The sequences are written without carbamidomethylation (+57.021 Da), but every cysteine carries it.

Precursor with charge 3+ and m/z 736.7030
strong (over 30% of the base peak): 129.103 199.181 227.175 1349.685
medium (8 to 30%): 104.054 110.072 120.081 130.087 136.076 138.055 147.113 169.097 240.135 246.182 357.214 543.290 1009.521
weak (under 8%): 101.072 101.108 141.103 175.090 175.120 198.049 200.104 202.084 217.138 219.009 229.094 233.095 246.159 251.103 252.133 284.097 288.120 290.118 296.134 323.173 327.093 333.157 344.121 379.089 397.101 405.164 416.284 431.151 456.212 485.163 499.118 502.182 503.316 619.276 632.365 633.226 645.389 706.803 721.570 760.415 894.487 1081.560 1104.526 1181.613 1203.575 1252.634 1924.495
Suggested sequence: IIMASNNDPATADYVEKEVK (confidence 99%)
Monoisotopic mass: 2207.0780 Da
Precursor mass error: +4.1 ppm
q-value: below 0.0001
Fragment assignments:
- y1, 147.113
- y2, 246.182
- y4, 503.316
- y5, 632.365
- y7, 894.487
- y8, 1009.521
- y10, 1181.613
- y11, 1252.634
- y12, 1349.685
- b2, 227.175
- y1-H2O, 129.103
- y1-NH3, 130.087
- y3-H2O, 357.214
- a2, 199.181
- int PA-CO, 141.103
- int PA, 169.097
- int SN, 202.084
- int NN, 229.094
- int TAD, 288.120
- int MAS, 290.118
- int NND, 344.121
- int SNND, 431.151
- int PATAD, 456.212
- int PATADY, 619.276
- immonium K, 101.108
- immonium M, 104.054
- immonium Y, 136.076

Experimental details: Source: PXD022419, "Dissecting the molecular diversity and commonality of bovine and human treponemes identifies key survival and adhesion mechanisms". Peptides were generated by digestion with trypsin. Data were collected on Q Exactive.